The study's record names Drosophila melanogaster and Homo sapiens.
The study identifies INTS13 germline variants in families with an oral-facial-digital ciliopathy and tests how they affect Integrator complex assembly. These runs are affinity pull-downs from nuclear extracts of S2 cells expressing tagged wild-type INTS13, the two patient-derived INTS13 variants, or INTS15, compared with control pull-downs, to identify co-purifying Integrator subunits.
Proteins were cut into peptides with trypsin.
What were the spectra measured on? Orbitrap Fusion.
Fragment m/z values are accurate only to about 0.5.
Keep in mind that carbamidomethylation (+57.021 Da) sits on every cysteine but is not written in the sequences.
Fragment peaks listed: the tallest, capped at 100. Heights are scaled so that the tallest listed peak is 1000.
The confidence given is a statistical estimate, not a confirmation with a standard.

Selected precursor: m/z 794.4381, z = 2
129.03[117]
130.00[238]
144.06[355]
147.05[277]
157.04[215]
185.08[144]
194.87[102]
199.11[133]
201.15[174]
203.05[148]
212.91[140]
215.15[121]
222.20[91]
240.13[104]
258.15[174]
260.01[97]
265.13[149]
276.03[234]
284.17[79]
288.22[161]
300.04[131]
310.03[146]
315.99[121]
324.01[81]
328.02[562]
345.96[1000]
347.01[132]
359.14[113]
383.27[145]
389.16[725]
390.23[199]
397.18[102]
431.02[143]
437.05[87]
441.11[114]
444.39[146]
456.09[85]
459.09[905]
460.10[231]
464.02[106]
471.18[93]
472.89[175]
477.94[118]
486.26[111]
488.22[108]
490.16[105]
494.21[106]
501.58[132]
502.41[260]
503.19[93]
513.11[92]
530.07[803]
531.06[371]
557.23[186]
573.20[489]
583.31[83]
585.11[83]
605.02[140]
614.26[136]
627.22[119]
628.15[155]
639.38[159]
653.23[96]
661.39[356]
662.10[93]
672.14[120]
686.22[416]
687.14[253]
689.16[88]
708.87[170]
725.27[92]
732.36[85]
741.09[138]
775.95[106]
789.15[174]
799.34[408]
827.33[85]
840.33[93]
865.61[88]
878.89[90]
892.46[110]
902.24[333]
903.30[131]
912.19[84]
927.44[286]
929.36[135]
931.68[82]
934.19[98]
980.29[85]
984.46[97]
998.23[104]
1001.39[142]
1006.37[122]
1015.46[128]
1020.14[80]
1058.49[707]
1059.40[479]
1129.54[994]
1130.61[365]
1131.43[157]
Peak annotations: y1 +K at 147.05, y2 +E at 276.03, y3 +L at 389.16, y5 +AI at 573.20, y6 +I at 686.22, y7 +L at 799.34, y8 +Q at 927.44, y9 +M at 1058.49, y10 +A at 1129.54, b1 +(ac)-T at 144.06, b3 +SD at 345.96, b4 +I at 459.09, b5 +A at 530.07, b7 +MQ at 789.15, b8 +L at 902.24, b9 +I at 1015.46, y1-NH3 at 130.00, b2-H2O at 212.91, b3-H2O at 328.02, b4-H2O at 441.11, a2 at 203.05, y3 isotope at 390.23, b4 isotope at 460.10, b5 isotope at 531.06, b8 isotope at 903.30, y9 isotope at 1059.40, y10 isotope at 1130.61
Likeliest peptide: (ac)-TSDIAMQLIAILEK (99%)
Mods: acetylation on the N-terminus
Calculated monoisotopic mass: 1586.8589 Da
Precursor error: +1.7 ppm
Intensity explained: 55%
Bonds covered: 11 of 13
Protein: Importin subunit beta (Fs(2)Ket, O18388)
Taxon: Drosophila melanogaster
Observed mass: 1586.862 Da
Residues whose order the peaks leave open: S2-D3, A10-I11